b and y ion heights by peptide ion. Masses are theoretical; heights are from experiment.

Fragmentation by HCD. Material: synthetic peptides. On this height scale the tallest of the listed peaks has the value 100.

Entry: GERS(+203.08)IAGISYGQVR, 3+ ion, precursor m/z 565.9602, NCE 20
709.363 100 "y6+"
459.267 51 "y4+"
622.331 42 "y5+"
355.185 33 "y6++"
987.511 18 "b8+"
311.669 12 "y5++"
879.468 11 "y8+"
537.775 10 "b9++"
402.246 5 "y3+"
411.727 4 "y7++"
817.405 4 "b6+"
822.447 4 "y7+"
1074.543 4 "b9+"
440.238 3 "y8++"
475.756 3 "y9++"
874.427 3 "b7+"
175.119 2 "y1+"

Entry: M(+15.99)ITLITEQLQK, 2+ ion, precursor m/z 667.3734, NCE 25
1073.620 100 "y9+"
746.404 66 "y6+"
261.127 58 "b2+"
859.488 54 "y7+"
972.572 38 "y8+"
362.174 32 "b3+"
475.258 20 "b4+"
588.343 14 "b5+"
645.357 12 "y5+"
147.113 8 "y1+"
516.314 7 "y4+"
275.171 6 "y2+"
388.255 6 "y3+"
1186.704 4 "y10+"
689.390 3 "b6+"
946.491 3 "b8+"
1059.575 3 "b9+"
537.314 2 "y9++"
1187.634 1 "b10+"

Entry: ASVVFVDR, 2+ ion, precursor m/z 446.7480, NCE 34
536.283 100 "y4+"
635.351 85 "y5+"
175.119 38 "y1+"
389.214 21 "y3+"
734.420 19 "y6+"
159.076 12 "b2+"
258.145 10 "b3+"
290.146 6 "y2+"
821.452 5 "y7+"
357.213 2 "b4+"
318.179 1 "y5++"